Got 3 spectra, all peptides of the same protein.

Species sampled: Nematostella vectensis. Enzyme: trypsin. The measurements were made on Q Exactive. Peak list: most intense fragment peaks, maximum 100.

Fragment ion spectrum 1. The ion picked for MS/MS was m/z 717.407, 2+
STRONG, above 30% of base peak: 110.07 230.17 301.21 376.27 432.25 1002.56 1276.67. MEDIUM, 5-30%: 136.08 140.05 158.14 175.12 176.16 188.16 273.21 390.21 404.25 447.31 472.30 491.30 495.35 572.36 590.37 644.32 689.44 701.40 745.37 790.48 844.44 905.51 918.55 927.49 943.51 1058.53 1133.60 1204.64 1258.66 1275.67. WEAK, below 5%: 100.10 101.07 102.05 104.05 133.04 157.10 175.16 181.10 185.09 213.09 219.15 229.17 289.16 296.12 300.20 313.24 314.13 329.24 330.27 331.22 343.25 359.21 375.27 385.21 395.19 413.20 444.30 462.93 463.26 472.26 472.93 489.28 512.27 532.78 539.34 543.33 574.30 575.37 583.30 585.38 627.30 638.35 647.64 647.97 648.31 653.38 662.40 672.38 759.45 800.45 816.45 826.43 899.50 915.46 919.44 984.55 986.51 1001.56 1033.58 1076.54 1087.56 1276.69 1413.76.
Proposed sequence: [TMT6plex]-AMPDTVVDK[TMT6plex] [secure]
Peak annotations: 104.05 immonium M; 185.09 internal PD-CO; 213.09 internal PD; 230.17 intact tag; 273.21 a1; 296.12 internal PDT-H2O; 301.21 b1; 314.13 internal PDT; 376.27 y1; 404.25 a2; 413.20 internal PDTV; 432.25 b2; 491.30 y2; 512.27 internal PDTVV; 572.36 y3-H2O; 590.37 y3; 627.30 internal PDTVVD; 644.32 b4; 689.44 y4; 745.37 b5; 790.48 y5; 816.45 a6; 826.43 b6-H2O; 844.44 b6; 905.51 y6; 943.51 b7; 984.55 y7-H2O; 1002.56 y7; 1058.53 b8; 1133.60 y8

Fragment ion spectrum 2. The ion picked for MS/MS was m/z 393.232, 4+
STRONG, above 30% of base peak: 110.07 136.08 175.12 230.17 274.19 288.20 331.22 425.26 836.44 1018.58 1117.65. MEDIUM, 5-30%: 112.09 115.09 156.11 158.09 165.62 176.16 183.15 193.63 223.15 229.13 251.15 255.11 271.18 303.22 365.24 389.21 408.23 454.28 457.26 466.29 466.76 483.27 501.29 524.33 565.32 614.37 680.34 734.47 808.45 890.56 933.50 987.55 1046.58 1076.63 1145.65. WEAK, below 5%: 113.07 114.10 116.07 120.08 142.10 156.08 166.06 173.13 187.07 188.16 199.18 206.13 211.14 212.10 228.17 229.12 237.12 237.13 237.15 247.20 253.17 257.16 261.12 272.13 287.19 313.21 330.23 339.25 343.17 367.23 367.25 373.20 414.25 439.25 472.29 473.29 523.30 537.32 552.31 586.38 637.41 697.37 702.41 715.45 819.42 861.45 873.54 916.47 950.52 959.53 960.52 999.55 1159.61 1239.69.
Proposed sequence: [TMT6plex]-TYADRPIVHLR [secure]
Peak annotations: 110.07 immonium H; 112.09 immonium R-NH3; 136.08 immonium Y; 158.09 y1-NH3; 175.12 y1; 183.15 internal PI-CO; 187.07 internal AD; 211.14 internal PI; 223.15 internal HL-CO; 230.17 intact tag; 237.13 internal VH; 251.15 internal HL; 271.18 y2-NH3; 272.13 internal DR; 288.20 y2; 303.22 a1; 331.22 b1; 343.17 internal ADR; 367.25 internal RPI; 408.23 y3-NH3; 425.26 y3; 466.29 a2; 524.33 y4; 537.32 a3; 565.32 b3; 637.41 y5; 680.34 b4; 734.47 y6; 808.45 a5; 819.42 b5-NH3; 836.44 b5; 873.54 y7-NH3; 890.56 y7; 916.47 b6-NH3; 933.50 b6; 1018.58 a7; 1046.58 b7; 1076.63 y9; 1117.65 a8; 1145.65 b8; 1239.69 y10

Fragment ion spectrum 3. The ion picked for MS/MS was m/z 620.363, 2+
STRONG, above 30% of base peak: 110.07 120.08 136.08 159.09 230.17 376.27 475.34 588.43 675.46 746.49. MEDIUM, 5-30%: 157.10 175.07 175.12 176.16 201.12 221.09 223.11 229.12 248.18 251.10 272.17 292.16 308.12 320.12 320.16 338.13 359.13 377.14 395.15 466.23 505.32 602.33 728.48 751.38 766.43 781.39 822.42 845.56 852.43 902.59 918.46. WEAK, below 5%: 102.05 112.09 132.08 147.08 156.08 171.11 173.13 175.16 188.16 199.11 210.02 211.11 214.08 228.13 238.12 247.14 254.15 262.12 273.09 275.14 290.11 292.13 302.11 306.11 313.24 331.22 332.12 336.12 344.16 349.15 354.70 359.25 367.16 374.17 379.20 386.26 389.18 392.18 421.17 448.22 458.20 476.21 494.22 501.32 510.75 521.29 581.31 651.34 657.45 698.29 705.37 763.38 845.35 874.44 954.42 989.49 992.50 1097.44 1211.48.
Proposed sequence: SSYGVASLVK[TMT6plex] [secure]
Peak annotations: 136.08 immonium Y; 147.08 a2; 157.10 internal GV; 171.11 internal VA; 173.13 internal SL-CO; 175.07 b2; 201.12 internal SL; 221.09 internal YG; 223.11 internal SY-CO; 228.13 internal GVA; 230.17 intact tag; 251.10 internal SY; 290.11 internal SYG-H2O; 308.12 internal SYG; 320.12 b3-H2O; 320.16 internal YGV; 338.13 b3; 359.25 y1-NH3; 367.16 a4; 376.27 y1; 377.14 b4-H2O; 395.15 b4; 466.23 a5; 475.34 y2; 476.21 b5-H2O; 494.22 b5; 588.43 y3; 657.45 y4-H2O; 675.46 y4; 728.48 y5-H2O; 746.49 y5; 845.56 y6; 902.59 y7

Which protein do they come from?
VWFA domain-containing protein (NEMVEDRAFT_v1g207953, A7S7E3).